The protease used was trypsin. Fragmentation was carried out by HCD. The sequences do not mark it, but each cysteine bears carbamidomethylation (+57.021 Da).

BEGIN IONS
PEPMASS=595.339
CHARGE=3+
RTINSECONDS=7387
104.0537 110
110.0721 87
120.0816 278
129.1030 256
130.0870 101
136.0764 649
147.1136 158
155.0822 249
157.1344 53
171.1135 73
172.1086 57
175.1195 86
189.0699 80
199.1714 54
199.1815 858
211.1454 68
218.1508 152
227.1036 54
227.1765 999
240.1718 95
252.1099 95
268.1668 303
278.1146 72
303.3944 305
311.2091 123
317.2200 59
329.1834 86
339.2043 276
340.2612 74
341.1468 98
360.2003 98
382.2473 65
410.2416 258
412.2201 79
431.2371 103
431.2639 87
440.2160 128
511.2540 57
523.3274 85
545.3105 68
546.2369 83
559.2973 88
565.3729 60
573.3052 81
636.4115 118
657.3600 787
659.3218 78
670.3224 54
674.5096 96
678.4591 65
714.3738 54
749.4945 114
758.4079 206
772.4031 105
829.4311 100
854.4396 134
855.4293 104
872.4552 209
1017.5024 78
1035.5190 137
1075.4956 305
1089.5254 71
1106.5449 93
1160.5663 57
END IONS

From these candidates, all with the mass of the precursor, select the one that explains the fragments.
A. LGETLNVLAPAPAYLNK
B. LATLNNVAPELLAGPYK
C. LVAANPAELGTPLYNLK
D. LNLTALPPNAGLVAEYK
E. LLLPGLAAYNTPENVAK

E

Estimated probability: 99%
Ion assignments: y1 +K = 147.1136, y2 +A = 218.1508, y3 +V = 317.2200, y4 +N = 431.2639, y6 +PE = 657.3600, y6++ = 329.1834, y7 +T = 758.4079, y8 +N = 872.4552, y9 +Y = 1035.5190, y10 +A = 1106.5449, b2 +LL = 227.1765, b3 +L = 340.2612, b7 = 678.4591, b8 +A = 749.4945, y1-H2O = 129.1030, y1-NH3 = 130.0870, y8-H2O = 854.4396, y8-NH3 = 855.4293, y9-H2O = 1017.5024, y10-NH3 = 1089.5254, y11-NH3 = 1160.5663, a2 = 199.1815, int. PG = 155.0822, int. GL = 171.1135, int. LP = 211.1454, int. PE = 227.1036, int. LPG = 268.1668, int. YN = 278.1146, int. PGLA = 339.2043, int. PEN = 341.1468, int. PGLAA = 410.2416, int. PENV = 440.2160, int. PENVA = 511.2540, int. PGLAAY = 573.3052, imm(Y) = 136.0764